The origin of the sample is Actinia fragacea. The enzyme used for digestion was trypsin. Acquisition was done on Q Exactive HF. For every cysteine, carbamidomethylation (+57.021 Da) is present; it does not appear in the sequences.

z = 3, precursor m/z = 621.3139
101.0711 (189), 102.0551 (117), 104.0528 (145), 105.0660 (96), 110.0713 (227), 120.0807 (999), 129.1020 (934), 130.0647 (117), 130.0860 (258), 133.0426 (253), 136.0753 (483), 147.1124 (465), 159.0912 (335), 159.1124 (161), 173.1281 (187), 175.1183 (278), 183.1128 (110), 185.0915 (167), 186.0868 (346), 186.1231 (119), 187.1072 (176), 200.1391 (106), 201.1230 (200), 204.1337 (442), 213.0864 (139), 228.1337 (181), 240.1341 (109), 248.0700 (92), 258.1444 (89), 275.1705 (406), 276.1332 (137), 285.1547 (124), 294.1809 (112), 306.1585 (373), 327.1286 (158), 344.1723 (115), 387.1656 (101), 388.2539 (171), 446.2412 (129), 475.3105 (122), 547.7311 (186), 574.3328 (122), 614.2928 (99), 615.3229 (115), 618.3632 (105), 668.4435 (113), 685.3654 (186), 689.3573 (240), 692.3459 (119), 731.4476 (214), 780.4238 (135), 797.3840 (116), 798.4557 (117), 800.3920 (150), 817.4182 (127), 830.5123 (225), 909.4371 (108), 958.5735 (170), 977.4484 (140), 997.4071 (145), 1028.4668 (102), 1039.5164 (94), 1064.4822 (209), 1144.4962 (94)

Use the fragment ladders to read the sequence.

Precursor m/z 621.3139, charge 3+, neutral mass 1860.920 Da.

y ladder (C-terminus first), start = water + proton (19.018):
y1 147.1124: +128.0946 = K
y2 204.1337: +57.0213 = G
y3 275.1705: +71.0368 = A
y4 388.2539: +113.0834 = L/I
y5 574.3328: +186.0789 = W
y6 689.3573: +115.0245 = D
y7 817.4182: +128.0609 = Q
y8 977.4484: +160.0302 = C(+57.02)
y9 1064.4822: +87.0338 = S
Delta (MH+ - last y): 797.44 = an unresolved gap

b-ion ladder, read starting at the N-terminus, from a single proton (1.007):
b(n) 685.3654: +684.3581 = an unresolved gap
b(n) 798.4557: +113.0903 = L/I

Reading, N- to C-terminus: (684.3581 Da)LSCQDWLAGK (unresolved stretches are given as masses). Any L could be I.

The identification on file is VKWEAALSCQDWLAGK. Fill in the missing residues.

The gap of 684.3581 is VKWEAA, calculated 684.360.
Whole peptide: calculated 1860.919 Da, measured 1860.920.

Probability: 0.99
Marked peaks: 101.0711 imm(Q); 102.0551 imm(E); 129.1020 y1-H2O; 130.0860 y1-NH3; 133.0426 imm(C(cam)); 147.1124 y1; 159.0912 imm(W); 186.1231 y2-H2O; 187.1072 y2-NH3; 204.1337 y2; 258.1444 y3-NH3; 275.1705 y3; 387.1656 internal-WEA; 388.2539 y4; 574.3328 y5; 685.3654 b6; 689.3573 y6; 798.4557 b7; 800.3920 y7-NH3; 817.4182 y7; 977.4484 y8; 1064.4822 y9
Further peaks fit a co-eluting peptide: ANVQVLMQIVK/2 at m/z 621.86, with 186.0868 b2; 285.1547 b3; 618.3632 y5; 731.4476 y6; 830.5123 y7; 958.5735 y8